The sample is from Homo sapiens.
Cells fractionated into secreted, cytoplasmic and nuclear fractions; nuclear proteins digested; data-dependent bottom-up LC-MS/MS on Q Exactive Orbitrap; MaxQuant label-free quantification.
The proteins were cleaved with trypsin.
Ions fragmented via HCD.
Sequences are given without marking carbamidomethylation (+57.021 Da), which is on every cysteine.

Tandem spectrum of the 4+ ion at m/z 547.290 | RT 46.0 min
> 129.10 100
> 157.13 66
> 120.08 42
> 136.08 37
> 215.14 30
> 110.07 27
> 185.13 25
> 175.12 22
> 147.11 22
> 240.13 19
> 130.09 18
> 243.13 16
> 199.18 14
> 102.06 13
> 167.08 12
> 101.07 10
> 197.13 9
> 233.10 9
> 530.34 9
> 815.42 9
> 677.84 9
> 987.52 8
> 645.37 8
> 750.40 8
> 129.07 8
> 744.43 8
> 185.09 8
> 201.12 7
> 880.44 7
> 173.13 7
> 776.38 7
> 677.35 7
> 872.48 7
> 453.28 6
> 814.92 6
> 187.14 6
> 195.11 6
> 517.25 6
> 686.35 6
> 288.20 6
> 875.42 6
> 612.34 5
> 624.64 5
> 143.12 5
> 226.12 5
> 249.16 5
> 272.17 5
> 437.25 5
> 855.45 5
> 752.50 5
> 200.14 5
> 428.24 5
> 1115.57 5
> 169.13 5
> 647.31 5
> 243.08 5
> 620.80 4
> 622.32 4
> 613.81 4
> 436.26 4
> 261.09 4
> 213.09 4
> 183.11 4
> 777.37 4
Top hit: ALIEMEKQQQDQVDRNIK
Probability correct: 0.90
Formula: C91H156N28O32S; Explained intensity: 48%; Cleavages seen: 13 of 17; Taxon: Homo sapiens; Residues the ladder does not order: A1-L2, I3-E4, R15-I17
Fragment ions:
129.10: y1-H2O
157.13: a2
185.13: b2
147.11: y1
130.09: y1-NH3
102.06: immonium E
101.07: immonium Q
530.34: y4
815.42: b7
677.84: y11-NH3²⁺
987.52: y8
645.37: y5
750.40: y12²⁺
744.43: y6
880.44: y14²⁺
677.35: y11-H2O²⁺
872.48: y7
814.92: y13²⁺
686.35: y11²⁺
855.45: y7-NH3
428.24: y7-NH3²⁺
1115.57: y9
622.32: y10²⁺
613.81: y10-NH3²⁺